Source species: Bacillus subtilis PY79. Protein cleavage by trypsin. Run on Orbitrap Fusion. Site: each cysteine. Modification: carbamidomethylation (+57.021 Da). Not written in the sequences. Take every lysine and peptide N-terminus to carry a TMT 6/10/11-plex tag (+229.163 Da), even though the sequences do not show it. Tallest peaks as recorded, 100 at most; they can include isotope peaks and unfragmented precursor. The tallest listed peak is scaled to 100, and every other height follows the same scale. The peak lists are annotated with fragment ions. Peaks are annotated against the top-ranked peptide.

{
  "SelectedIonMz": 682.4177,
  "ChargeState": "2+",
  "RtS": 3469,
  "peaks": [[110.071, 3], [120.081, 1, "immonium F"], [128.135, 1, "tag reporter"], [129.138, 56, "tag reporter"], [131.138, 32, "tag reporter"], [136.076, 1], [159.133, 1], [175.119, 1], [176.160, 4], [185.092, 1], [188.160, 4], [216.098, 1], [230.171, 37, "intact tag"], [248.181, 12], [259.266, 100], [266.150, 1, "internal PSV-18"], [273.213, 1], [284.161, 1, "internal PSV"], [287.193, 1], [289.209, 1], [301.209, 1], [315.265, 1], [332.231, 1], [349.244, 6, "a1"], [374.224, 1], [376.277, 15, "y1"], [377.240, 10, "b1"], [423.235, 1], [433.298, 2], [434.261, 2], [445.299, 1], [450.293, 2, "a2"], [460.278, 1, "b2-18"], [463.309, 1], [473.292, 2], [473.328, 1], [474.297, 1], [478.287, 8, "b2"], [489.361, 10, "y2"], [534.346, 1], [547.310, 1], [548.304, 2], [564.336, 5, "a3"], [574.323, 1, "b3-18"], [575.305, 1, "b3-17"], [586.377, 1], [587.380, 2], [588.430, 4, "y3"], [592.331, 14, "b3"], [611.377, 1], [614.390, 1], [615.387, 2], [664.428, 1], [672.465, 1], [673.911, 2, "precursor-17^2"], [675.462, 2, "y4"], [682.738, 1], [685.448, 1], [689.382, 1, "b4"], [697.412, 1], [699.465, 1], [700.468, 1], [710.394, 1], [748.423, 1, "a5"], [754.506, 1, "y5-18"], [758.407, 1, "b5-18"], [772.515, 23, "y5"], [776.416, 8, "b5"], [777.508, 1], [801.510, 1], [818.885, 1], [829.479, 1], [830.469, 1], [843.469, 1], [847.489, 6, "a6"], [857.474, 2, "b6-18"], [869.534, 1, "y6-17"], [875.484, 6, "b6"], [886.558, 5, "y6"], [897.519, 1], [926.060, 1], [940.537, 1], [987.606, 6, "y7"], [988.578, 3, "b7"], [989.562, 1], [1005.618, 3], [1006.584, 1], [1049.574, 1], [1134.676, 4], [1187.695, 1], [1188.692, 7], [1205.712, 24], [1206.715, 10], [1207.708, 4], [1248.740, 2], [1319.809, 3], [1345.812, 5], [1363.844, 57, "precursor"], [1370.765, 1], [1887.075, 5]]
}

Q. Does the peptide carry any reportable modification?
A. No modification to report.

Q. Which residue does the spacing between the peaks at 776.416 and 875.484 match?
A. The gap amounts to 99.068; the matching residue is valine (V) at residue mass 99.068.

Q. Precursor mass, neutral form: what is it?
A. (m/z − 1.00728) × 2 = 1362.821 Da.

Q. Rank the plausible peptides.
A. FTNPSVLK (firm, 99%)